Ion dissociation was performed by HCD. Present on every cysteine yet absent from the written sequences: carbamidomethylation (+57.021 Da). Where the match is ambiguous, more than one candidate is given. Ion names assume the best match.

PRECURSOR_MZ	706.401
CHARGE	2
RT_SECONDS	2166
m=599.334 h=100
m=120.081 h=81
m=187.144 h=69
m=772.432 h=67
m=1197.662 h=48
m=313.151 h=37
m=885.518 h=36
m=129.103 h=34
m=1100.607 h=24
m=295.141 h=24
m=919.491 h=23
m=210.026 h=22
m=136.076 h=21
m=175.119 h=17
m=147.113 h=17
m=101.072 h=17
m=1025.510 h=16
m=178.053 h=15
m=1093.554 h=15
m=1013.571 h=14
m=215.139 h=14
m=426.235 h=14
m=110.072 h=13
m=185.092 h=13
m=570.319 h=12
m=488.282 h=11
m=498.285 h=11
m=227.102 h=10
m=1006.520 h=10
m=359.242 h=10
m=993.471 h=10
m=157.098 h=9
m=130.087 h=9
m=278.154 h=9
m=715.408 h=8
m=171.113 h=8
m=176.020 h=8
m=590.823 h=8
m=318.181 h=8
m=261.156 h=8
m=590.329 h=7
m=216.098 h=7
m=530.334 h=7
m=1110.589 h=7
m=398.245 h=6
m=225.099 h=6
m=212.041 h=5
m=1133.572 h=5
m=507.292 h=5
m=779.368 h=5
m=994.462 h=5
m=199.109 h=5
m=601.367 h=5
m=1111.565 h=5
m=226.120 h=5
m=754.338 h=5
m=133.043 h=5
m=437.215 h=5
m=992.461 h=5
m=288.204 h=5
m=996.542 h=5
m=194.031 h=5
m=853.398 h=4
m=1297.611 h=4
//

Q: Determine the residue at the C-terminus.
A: Arginine [R].

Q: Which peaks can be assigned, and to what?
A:
m/z 599.334: y11++
m/z 187.144: a2
m/z 772.432: y7
m/z 1197.662: y11
m/z 313.151: int(PSQ)
m/z 885.518: y8
m/z 1100.607: y10
m/z 295.141: int(PSQ-H2O)
m/z 175.119: y1
m/z 101.072: Q immonium
m/z 1013.571: y9
m/z 215.139: b2
m/z 426.235: int(IPSQ)
m/z 185.092: int(PS)
m/z 488.282: y4
m/z 498.285: y9-H2O++
m/z 359.242: y3
m/z 157.098: int(PS-CO)
m/z 715.408: y6
m/z 171.113: int(IG)
m/z 590.823: y11-NH3++
m/z 590.329: y11-H2O++
m/z 216.098: int(SQ)
m/z 507.292: y9++
m/z 601.367: y5
m/z 288.204: y2
m/z 996.542: y9-NH3

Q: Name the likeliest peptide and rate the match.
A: TIPSQIGNLEALR
Confidence: high, 99%

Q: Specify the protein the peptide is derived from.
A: DISP complex protein LRCH3 (LRCH3, Q96II8), residues 187 to 199.

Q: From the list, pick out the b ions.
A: b2.